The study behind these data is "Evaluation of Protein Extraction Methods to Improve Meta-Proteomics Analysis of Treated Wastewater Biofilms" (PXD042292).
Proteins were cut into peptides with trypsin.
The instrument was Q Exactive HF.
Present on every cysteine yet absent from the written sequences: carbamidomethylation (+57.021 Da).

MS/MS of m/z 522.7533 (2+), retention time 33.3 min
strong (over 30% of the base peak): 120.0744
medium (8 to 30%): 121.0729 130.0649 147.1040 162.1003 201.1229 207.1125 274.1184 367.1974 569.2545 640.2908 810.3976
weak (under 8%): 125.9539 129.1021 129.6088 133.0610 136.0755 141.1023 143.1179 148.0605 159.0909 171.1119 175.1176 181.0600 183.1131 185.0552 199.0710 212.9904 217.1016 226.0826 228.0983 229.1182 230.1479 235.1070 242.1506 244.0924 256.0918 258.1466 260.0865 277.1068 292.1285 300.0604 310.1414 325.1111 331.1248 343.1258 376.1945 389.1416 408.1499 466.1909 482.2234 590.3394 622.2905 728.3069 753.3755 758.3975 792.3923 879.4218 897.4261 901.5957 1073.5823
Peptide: FSGIASDGYK
Confidence in the match: very high, 99%
PTMs: none
Elemental formula: C47H69N11O16
Monoisotopic mass: 1043.4924 Da
Explained intensity: 34%
Cleavages seen: 7 of 9
Source protein: Cold shock protein CspA (cspB, O33591)
Species: Staphylococcus aureus
Order not shown by the fragments: G8-K10
Fragment annotation: 207.1125 a(2), 367.1974 y(3), 640.2908 y(6), 810.3976 y(8), 274.1184 b(3)-H2O, 569.2545 y(5), 897.4261 y(9), 129.1021 y(1)-H2O, 235.1070 b(2), 136.0755 Imm-Y, 258.1466 int SGI, 482.2234 y(4), 753.3755 y(7), 292.1285 b(3), 331.1248 int ASDG, 879.4218 y(9)-H2O, 260.0865 int SDG, 792.3923 y(8)-H2O, 242.1506 int GIA